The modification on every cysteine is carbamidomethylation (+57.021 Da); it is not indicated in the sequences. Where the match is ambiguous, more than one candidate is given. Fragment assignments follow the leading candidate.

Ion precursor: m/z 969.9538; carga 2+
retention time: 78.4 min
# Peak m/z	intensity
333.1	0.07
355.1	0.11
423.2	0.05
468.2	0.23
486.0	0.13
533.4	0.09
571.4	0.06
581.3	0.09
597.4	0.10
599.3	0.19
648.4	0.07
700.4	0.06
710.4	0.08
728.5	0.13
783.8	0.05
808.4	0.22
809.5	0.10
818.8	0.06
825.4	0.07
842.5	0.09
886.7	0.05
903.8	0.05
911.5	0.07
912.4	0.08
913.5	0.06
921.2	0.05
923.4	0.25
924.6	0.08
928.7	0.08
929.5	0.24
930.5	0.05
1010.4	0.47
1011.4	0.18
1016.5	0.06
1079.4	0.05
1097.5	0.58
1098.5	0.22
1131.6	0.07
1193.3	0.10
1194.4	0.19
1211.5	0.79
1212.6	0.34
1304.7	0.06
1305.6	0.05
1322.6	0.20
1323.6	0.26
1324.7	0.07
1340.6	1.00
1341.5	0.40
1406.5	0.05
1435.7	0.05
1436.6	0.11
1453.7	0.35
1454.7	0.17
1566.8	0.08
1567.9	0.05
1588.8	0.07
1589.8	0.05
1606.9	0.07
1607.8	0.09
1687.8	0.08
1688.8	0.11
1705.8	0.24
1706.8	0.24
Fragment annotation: y3 (333.1); y5 (533.4); y6 (648.4); y7 (808.4); y8 (923.4); y9 (1010.4); y10 (1097.5); y11 (1211.5); y12 (1340.6); y13 (1453.7); y14 (1566.8); b6 (599.3); b7 (728.5); b8 (842.5); b9 (929.5); b10 (1016.5); b11 (1131.6); b13 (1406.5); b15 (1606.9); b16 (1705.8); y10-H2O (1079.4); y11-NH3 (1194.4); y11-H2O²⁺ (597.4); y12-H2O (1322.6); y12-NH3 (1323.6); y13-H2O (1435.7); y13-NH3 (1436.6); b4-H2O (355.1); b5-H2O (468.2); b6-H2O (581.3); b7-H2O (710.4); b8-NH3 (825.4); b9-H2O (911.5); b15-H2O (1588.8); b16-H2O (1687.8); b16-NH3 (1688.8); a6 (571.4); a7 (700.4); b9-NH3 or y17²⁺ (912.4); y7 isotope (809.5); y8 isotope (924.6); b9 isotope (930.5); y9 isotope (1011.4); y10 isotope (1098.5); y11 isotope (1212.6); y12-NH3 isotope (1324.7); y12 isotope (1341.5); y13 isotope (1454.7); y14 isotope (1567.9); b15-H2O isotope (1589.8); b15 isotope (1607.8); b16 isotope (1706.8)
Candidate peptides:
1. DGLSLIENSSDCDSLVSK (confidence 0.99)
Mods: only the fixed ones
Monoisotopic mass: 1937.8888 Da
Matched intensity: 92%
Cleavages seen: 12 of 17
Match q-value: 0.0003
From protein: Glycerol kinase (glpK, Q600T4)
Protein's organism: Mesomycoplasma hyopneumoniae
Order not fixed by the main ion series: D1-S4, S14-L15, S17-K18

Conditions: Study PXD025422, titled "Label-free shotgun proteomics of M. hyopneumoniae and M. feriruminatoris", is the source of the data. Organisms in this study: Mesomycoplasma hyopneumoniae 232 and Mycoplasma feriruminatoris. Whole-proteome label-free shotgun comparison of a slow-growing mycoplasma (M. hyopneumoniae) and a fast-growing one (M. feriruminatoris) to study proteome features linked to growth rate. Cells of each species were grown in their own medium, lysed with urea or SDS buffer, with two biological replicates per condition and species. Sample conditions: strain: 232; material: cells; medium: Hayflick medium without glucose with 0.5% sodium pyruvate; time: 48 h growth. The digest was prepared with trypsin. Acquired on LTQ Orbitrap Velos with CID. Fragment m/z values are accurate only to about 0.5.